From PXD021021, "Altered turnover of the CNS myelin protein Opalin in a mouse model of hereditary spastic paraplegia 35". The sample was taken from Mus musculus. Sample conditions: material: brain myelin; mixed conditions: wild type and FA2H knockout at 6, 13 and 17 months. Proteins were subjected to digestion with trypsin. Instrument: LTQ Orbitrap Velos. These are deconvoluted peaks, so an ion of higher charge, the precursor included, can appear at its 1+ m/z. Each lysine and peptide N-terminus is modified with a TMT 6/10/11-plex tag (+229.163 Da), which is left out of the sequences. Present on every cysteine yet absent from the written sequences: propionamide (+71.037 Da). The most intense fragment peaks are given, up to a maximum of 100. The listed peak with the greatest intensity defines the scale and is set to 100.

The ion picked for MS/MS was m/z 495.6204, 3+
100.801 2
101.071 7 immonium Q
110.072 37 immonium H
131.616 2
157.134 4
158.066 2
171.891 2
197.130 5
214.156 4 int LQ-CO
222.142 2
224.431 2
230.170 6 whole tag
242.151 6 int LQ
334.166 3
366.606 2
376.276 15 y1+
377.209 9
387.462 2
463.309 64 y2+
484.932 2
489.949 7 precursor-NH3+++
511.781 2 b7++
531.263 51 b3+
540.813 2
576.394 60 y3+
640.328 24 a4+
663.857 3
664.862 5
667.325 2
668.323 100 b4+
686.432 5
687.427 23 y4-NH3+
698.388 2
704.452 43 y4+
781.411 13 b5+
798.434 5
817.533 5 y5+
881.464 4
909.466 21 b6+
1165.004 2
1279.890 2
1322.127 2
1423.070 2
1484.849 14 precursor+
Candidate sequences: {"EGDHLQISK": "high"}
PTMs: only the fixed ones | Chemical formula: C59[13C]8H111N15[15N]2O20 | Calculated monoisotopic mass: 1483.8400 Da | Precursor error: -0.4 ppm | Explained intensity: 87% | Bond coverage: 6 of 8 | Protein: Palmitoyl-protein thioesterase 1 (Ppt1, O88531) | Residues: 286-294 | Species: Mus musculus | Stretches of unproven order: E1-D3